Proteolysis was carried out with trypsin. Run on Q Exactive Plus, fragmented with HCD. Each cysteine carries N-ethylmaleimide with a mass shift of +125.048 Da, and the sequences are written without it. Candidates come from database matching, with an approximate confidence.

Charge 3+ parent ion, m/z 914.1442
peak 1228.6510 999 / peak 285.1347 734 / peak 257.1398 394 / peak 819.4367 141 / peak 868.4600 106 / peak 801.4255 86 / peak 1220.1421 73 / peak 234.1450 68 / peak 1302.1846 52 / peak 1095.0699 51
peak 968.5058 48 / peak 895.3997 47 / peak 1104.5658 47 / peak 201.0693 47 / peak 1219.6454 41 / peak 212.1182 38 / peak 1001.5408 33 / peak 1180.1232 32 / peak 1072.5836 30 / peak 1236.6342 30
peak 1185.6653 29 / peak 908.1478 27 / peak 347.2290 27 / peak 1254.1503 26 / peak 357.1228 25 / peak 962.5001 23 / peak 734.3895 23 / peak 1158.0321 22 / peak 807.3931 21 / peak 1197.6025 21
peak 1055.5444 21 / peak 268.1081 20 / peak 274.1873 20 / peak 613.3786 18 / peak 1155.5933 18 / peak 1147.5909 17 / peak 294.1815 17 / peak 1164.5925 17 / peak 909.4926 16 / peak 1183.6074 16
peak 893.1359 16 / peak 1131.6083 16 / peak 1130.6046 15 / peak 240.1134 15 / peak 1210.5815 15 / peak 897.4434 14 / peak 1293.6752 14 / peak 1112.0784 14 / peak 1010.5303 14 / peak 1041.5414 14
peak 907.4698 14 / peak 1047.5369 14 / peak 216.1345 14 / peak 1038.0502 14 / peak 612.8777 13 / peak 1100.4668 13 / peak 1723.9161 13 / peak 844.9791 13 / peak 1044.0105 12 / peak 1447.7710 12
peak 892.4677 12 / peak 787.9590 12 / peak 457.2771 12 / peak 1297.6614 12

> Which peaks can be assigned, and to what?
y2 (234.15) | y3 (347.23) | y6 (734.39) | y7 (897.44) | y8 (1010.53) | y14²⁺ (844.98) | y15²⁺ (909.49) | y17²⁺ (1038.05) | y18²⁺ (1095.07) | y20²⁺ (1180.12) | y21²⁺ (1228.65) | y21³⁺ (819.44) | y22²⁺ (1302.18) | y22³⁺ (868.46) | b2 (285.13) | b18²⁺ (1047.54) | b19²⁺ (1104.57) | b20²⁺ (1197.60) | b21²⁺ (1254.15) | b22²⁺ (1297.66) | y2-H2O (216.13) | y21-H2O²⁺ (1219.65) | y21-NH3²⁺ (1220.14) | y22-NH3²⁺ (1293.68) | a2 (257.14) | prec-H2O³⁺ (908.15)

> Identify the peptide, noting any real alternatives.
HFPGINQEEALQRPILYSNWLSK
Estimated probability: 0.99
Runners-up: none found